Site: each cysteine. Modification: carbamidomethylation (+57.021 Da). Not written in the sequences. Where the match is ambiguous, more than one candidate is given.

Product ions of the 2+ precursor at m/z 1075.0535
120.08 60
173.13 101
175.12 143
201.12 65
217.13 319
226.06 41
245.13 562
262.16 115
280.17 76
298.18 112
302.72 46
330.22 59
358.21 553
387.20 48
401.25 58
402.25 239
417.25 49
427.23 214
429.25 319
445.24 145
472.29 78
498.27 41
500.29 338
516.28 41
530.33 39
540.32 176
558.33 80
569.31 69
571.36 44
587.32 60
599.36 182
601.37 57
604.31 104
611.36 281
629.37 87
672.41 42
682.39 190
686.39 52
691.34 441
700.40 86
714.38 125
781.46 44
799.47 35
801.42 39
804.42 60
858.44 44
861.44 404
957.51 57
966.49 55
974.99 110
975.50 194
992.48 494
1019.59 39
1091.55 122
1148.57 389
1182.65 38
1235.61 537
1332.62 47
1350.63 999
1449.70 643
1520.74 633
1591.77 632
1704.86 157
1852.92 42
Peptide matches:
- SLPFLAAVDSGVMGISSDQVR: near certain, 99%
Chemical formula: C93H153N25O31S; Calculated monoisotopic mass: 2148.0885 Da; Precursor error: +1.8 ppm; Explained intensity: 90%; Backbone bonds with an ion: 17 of 20; Protein match: Protein LEG1 homolog (LEG1, Q6P5S2); Taxon: Homo sapiens; Order not shown by the fragments: S1-L2, S17-D18, Q19-V20
What each peak is: 120.08 immonium F; 173.13 a2; 175.12 y1; 201.12 b2; 217.13 internal-PF-28; 245.13 internal-PF; 280.17 b3-18; 298.18 b3; 358.21 internal-LPF; 402.25 y3; 417.25 a4; 427.23 b4-18; 429.25 internal-PFLA; 445.24 b4; 500.29 internal-PFLAA; 530.33 a5; 540.32 b5-18; 558.33 b5; 599.36 internal-PFLAAV; 601.37 a6; 604.31 y5; 611.36 b6-18; 629.37 b6; 672.41 a7; 682.39 b7-18; 691.34 y6; 700.40 b7; 781.46 b8-18; 799.47 b8; 804.42 y7; 861.44 y8; 966.49 y19-17^2; 974.99 y19^2; 975.50 y19^2 13C; 992.48 y9; 1091.55 y10; 1148.57 y11; 1235.61 y12; 1332.62 y13-18; 1350.63 y13; 1449.70 y14; 1520.74 y15; 1591.77 y16; 1704.86 y17

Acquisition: The specimen is from Homo sapiens. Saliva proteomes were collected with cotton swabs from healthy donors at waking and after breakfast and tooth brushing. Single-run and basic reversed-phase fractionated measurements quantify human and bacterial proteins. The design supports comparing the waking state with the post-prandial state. Experimental condition: material: saliva; clinical group: healthy; fraction: 8. The data were collected using HCD fragmentation.